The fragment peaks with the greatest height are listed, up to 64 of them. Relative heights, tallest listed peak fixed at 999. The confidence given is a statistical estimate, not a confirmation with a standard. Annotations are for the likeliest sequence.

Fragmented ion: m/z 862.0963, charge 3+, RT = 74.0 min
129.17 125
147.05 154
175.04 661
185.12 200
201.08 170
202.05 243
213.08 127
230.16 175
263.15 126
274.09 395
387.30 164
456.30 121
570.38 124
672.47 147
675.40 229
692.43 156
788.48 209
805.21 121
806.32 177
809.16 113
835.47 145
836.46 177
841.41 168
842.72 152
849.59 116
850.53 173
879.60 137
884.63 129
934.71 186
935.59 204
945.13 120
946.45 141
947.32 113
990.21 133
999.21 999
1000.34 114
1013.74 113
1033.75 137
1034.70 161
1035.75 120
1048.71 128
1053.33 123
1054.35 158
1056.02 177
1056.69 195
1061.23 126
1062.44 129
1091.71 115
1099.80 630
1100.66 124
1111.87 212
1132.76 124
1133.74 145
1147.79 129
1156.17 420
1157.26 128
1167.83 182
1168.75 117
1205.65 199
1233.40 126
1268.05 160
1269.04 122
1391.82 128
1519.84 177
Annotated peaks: 675.40 (y(5)); 788.48 (y(6) +I); 1048.71 (y(8) +FL); 1391.82 (y(11) +DID); 1519.84 (y(12) +Q); 879.60 (y(14)²⁺ +TH); 999.21 (y(17)²⁺ +PAA); 1056.02 (y(18)²⁺ +N); 1099.80 (y(19)²⁺ +S); 1156.17 (y(20)²⁺ +I); 274.09 (b(2) +(+43.01)-MV); 387.30 (b(3) +I); 842.72 (b(15)²⁺); 990.21 (y(17)-H2O²⁺); 456.30 (b(4)-H2O); 570.38 (b(5)-H2O); 147.05 (a(1)); 175.04 (b(1) or y(1)); 1205.65 (b(21)²⁺ or y(21)²⁺)
Proposed peptide: (+43.01)-MVISNPAATHQDIDFLIEEIER - 85%
Mass error: +1.2 ppm | Share of listed intensity explained: 45% | Bonds covered: 11 of 21 | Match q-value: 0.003 | Protein match: Glutamate decarboxylase 2 (Gad2, P48320) | Measured neutral mass: 2583.267 Da | Order taken from the database: M1-V2, P6-A8, T9-H10, D12-D14, E18-R22

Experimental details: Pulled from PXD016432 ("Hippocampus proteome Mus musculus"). The sample was prepared from Mus musculus. Digestion: trypsin. Spectra were acquired by HCD fragmentation; the instrument was Orbitrap Fusion ETD. MS2 resolution: low (0.5 m/z tolerance).